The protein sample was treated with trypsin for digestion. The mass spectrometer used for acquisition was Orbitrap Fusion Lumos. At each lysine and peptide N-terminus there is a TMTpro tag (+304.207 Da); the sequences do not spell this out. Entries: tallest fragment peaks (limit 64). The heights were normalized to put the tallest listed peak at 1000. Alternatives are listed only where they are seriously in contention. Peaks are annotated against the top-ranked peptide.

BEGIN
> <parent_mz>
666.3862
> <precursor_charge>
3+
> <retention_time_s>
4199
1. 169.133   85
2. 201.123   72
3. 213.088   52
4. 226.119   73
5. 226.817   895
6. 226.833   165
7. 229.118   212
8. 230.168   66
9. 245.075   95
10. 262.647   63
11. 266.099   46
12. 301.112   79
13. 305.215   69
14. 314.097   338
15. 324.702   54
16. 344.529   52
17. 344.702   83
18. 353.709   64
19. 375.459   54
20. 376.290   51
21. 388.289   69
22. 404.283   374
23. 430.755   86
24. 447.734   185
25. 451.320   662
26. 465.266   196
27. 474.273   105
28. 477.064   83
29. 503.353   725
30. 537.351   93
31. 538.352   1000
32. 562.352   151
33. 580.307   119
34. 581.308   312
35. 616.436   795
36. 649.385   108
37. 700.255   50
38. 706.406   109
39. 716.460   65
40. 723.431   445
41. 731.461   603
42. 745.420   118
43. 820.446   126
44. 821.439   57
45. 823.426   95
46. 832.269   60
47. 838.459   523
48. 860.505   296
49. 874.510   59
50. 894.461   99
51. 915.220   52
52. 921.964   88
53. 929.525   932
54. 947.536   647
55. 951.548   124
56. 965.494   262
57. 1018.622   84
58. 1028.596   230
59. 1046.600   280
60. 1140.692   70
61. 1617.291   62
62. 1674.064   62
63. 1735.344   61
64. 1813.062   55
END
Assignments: {"201.123": "internal ID-CO", "229.118": "internal ID", "245.075": "internal DE", "301.112": "internal DGQ", "305.215": "intact tag", "324.702": "y3-H2O^2", "353.709": "y4-NH3^2", "376.290": "a1", "404.283": "b1", "451.320": "y1", "503.353": "b2", "538.352": "y2", "616.436": "b3", "649.385": "y3-NH3", "706.406": "y4-NH3", "723.431": "y4", "731.461": "b4", "820.446": "y5-H2O", "821.439": "y5-NH3", "838.459": "y5", "860.505": "b5", "929.525": "b6-H2O", "947.536": "b6", "951.548": "y6", "1028.596": "b7-H2O", "1046.600": "b7"}
Shortlist:
- VVIDESVIDGQSK: 99%
Molecular formula: C75[13C]14H151N17[15N]4O29 | Calculated monoisotopic mass: 1996.1338 Da | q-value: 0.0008